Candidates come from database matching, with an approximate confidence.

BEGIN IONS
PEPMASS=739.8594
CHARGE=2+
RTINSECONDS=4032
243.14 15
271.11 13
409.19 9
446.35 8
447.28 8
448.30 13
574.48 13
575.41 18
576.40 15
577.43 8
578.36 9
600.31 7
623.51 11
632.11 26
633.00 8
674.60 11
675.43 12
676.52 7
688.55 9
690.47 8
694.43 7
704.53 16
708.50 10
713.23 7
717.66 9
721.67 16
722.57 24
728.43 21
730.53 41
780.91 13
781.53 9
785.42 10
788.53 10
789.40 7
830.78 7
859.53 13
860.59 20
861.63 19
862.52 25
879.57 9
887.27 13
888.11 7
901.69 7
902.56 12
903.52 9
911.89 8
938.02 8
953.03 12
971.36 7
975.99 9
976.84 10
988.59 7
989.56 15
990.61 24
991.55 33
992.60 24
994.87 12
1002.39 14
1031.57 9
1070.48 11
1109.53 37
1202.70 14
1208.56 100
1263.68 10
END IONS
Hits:
- (+57.02)-NVVDDNAADVYVK [0.70]
Precursor neutral mass: 1477.704 Da
Annotation:
a2 243.14
b2 271.11
y3 409.19
b5 600.31
y5 623.51
y6 694.43
p-H2O^2+ 730.53
b7 785.42
y8 879.57
b9 971.36
b10 1070.48
y10 1109.53
y11 1208.56

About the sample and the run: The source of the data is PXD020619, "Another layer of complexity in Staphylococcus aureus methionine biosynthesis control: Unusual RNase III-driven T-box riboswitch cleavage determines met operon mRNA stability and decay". The sample is from Staphylococcus aureus subsp. aureus str. Newman. Sample details: strain: Newman; material: cells; medium: chemically defined medium without methionine; treatment: methionine addition after methionine deprivation; dose: 10 mM methionine; time: 240 min after methionine addition; method: Orbitrap Elite, label-free. Proteins were digested with trypsin. Ion dissociation was performed by CID. MS2 resolution: low (0.5 m/z tolerance).